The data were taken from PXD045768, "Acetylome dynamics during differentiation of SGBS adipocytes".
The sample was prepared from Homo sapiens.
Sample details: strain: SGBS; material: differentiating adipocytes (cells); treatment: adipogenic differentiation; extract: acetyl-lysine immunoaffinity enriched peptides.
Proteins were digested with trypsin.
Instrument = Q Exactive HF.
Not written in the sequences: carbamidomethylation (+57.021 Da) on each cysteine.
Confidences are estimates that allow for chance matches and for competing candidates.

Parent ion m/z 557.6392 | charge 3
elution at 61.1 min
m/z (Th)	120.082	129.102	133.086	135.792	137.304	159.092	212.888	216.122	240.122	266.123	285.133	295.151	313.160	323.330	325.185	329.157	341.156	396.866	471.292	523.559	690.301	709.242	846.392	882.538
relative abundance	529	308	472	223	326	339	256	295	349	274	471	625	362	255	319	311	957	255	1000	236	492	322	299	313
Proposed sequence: HQYFNVGLIQPGAVK
Probability: 90%
Runners-up: none found
Modifications: none; Calculated mass: 1669.8940 Da; Error: +1.0 ppm; Bonds covered: 5 of 14; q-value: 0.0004; From protein: Complement C3 (C3, Q2UVX4); Residues: 1462-1476; Specificity: one end was not made by the enzyme; Order taken from the database: H1-Q2, Y3-N5, L8-Q10, P11-K15
Explained peaks: 471.292 (y5), 120.082 (Imm-F), 690.301 (b5), 325.185 (int(PGAV)), 882.538 (y9), 129.102 (y1-H2O), 846.392 (b7), 266.123 (b2)